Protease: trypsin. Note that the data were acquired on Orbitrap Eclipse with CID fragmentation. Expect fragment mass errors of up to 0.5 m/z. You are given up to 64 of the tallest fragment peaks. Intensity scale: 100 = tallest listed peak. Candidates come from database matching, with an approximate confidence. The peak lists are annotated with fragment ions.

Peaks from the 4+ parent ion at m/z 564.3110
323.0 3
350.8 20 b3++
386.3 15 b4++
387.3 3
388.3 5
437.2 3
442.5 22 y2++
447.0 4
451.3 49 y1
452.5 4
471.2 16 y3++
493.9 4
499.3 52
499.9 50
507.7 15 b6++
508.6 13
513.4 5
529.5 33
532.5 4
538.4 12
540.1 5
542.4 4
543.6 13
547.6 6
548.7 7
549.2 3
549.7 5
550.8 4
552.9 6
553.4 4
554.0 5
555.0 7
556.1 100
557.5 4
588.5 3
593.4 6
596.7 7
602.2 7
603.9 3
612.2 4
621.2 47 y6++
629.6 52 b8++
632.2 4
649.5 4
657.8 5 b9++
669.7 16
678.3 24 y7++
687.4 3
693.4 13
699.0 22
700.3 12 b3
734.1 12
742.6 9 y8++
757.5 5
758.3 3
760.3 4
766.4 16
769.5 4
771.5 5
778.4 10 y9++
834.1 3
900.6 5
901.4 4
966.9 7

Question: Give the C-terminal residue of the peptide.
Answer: Lysine, symbol K.

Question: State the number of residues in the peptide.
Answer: 12 residues long.

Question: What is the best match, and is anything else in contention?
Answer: (+304.21)-HEEAENNEGGK(+304.21)K(+304.21), 99%